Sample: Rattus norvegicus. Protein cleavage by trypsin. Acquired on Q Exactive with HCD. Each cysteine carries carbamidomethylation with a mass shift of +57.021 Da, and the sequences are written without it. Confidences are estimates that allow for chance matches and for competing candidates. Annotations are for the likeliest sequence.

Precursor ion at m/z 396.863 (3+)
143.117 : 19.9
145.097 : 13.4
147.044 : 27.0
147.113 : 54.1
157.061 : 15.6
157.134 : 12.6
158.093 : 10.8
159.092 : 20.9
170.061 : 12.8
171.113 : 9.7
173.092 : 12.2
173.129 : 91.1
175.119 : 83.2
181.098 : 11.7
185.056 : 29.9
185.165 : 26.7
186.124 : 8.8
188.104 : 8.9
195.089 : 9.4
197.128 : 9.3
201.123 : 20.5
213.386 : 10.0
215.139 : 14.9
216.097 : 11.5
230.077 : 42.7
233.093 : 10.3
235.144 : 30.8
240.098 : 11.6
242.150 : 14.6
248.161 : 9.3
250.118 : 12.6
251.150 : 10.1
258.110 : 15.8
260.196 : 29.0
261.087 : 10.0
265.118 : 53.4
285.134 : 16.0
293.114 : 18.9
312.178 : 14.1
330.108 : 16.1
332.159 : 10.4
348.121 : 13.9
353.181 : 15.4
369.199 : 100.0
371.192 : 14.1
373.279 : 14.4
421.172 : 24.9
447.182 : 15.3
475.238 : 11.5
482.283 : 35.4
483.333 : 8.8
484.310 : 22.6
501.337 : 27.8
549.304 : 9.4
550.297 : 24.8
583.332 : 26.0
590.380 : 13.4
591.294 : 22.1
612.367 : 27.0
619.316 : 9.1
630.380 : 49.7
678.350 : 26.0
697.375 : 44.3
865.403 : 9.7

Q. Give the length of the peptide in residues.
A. Its length is 10 residues.

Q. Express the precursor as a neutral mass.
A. That works out to 1187.567 Da: (m/z − 1.00728) × 3.

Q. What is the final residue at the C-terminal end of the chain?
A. The residue is arginine (R).

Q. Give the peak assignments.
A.
m/z 175.119: y1 +R
m/z 312.178: y2 +H
m/z 369.199: y3 +G
m/z 482.283: y4 +I
m/z 583.332: y5 +T
m/z 697.375: y6 +N
m/z 230.077: b2 +DN
m/z 158.093: y1-NH3

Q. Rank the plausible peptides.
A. DNYVNTIGHR
Reliability: near certain
Competing matches: -

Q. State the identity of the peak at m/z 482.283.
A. The m/z 482.283 peak is y4, meaning the last 4 residues (IGHR), charge 1+.

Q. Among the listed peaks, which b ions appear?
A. b2.